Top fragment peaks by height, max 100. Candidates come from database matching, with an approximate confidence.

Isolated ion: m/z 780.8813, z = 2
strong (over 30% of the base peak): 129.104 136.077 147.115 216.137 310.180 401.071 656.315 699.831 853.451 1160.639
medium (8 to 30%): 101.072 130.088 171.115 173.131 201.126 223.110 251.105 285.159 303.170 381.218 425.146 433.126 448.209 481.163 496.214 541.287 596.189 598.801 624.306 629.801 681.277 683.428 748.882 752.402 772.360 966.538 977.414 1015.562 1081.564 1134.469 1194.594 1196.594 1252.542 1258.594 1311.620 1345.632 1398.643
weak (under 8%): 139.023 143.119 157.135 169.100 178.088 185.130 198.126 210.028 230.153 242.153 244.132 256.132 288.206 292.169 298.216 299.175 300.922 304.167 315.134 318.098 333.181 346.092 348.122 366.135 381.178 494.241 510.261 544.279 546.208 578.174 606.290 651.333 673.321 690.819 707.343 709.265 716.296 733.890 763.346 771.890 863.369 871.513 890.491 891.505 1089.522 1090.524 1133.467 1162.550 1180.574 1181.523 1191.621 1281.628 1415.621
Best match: SKSPALNFGYN[+0.9840]SM[+15.9949]K (secure)
Formula: C68H105N17O23S
Calculated monoisotopic mass: 1559.7290 Da
Bond coverage: 8 of 13
From protein: Small ribosomal subunit protein uS12 (rpsL, A0AB35G0L6)
Explained peaks: Y immonium at 136.077 | y1-H2O+ at 129.104 | y1+ at 147.115 | b2+ at 216.137 | precursor-NH3++ at 772.360 | b3+ at 303.170 | y11+ at 1258.594 | y1-NH3+ at 130.088 | y11++ at 629.801 | precursor-CH4SO++ at 748.882 | y12+ at 1345.632 | b3-H2O+ at 285.159 | y11-CH4SO+ at 1194.594 | y8+ at 977.414 | y4+ at 496.214 | int YN[+0.9840]S-H2O at 348.122 | y6+ at 716.296 | int YN[+0.9840]S at 366.135 | y12++ at 673.321 | b2-H2O+ at 198.126 | y12-CH4SO+ at 1281.628 | int SPA at 256.132 | y7+ at 863.369 | y2-CH4SO+ at 230.153 | b11+ at 1180.574 | int ALN at 299.175

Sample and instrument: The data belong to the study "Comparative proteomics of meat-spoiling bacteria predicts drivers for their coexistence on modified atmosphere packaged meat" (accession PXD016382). Sample conditions: material: bacterial cells; medium: meat simulation medium; time: exponential growth phase. Proteins were digested with trypsin. Spectra from Q Exactive HF-X, fragmentation method HCD.